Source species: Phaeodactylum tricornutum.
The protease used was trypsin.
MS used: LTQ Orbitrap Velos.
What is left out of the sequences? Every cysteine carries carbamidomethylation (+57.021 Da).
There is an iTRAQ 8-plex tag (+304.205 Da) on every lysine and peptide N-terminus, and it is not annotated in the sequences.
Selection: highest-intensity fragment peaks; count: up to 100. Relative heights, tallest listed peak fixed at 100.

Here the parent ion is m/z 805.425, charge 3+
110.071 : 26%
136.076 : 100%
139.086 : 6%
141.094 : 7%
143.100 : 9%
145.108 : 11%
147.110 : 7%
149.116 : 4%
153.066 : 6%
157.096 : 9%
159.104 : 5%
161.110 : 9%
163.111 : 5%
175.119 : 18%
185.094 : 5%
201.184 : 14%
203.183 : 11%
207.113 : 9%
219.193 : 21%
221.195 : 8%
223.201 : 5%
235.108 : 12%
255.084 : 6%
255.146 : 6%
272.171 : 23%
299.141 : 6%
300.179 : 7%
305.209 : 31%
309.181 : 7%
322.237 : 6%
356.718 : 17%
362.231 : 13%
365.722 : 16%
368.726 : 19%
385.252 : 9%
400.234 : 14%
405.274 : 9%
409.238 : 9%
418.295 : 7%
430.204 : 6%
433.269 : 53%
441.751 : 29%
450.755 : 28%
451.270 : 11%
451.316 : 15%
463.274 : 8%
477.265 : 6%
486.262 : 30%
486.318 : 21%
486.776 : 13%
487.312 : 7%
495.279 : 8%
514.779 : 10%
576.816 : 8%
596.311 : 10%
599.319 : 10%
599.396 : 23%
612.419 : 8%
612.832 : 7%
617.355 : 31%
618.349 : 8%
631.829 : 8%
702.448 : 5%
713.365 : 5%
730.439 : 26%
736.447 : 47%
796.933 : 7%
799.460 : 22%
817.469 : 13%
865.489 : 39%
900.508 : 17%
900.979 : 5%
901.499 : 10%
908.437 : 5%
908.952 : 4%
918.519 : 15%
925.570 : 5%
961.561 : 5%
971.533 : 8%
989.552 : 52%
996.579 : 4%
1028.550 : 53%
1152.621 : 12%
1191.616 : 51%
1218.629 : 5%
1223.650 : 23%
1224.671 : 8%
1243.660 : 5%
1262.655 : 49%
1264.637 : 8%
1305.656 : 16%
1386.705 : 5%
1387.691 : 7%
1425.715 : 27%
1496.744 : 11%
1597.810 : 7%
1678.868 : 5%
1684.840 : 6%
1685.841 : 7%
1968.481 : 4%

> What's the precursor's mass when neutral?
First m/z − 1.00728, then × 3: 2413.253 Da.

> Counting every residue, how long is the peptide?
19 residues long.

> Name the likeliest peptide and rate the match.
GAPSLSTAYAYYEHITLPR
Confidence: confident

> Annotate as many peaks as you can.
ion	m/z
y1 +R	175.119
y2 +P	272.171
y3 +L	385.252
y5 +IT	599.396
y6 +H	736.447
y6^2+	368.726
y7 +E	865.489
y8 +Y	1028.550
y8^2+	514.779
y9 +Y	1191.616
y9^2+	596.311
y10 +A	1262.655
y10^2+	631.829
y11 +Y	1425.715
y11^2+	713.365
y12 +A	1496.744
y13 +T	1597.810
y14 +S	1684.840
b1 +G	362.231
b2 +A	433.269
b4 +PS	617.355
b5 +L	730.439
b6 +S	817.469
b7 +T	918.519
b8 +A	989.552
b9 +Y	1152.621
b10 +A	1223.650
b11 +Y	1386.705
b14^2+ +YEH	908.437
y2-NH3	255.146
b6-H2O	799.460
b7-H2O	900.508
b8-H2O	971.533
a2	405.274
a5	702.448
a8	961.561
internal-AY-CO	207.113
internal-AY	235.108
imm H	110.071
imm Y	136.076
y14 isotope	1685.841

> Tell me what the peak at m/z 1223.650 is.
Peak m/z 1223.650 -> b10: the first 10 residues (GAPSLSTAYA), charge 1+.

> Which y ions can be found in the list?
y1, y2, y3, y5, y6, y7, y8, y9, y10, y11, y12, y13 and y14.

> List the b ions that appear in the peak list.
b1, b2, b4, b5, b6, b7, b8, b9, b10, b11 and b14.

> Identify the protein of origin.
Uncharacterized protein (PTTT1_LOCUS26137, A0A8J9T4N4), residues 12 to 30.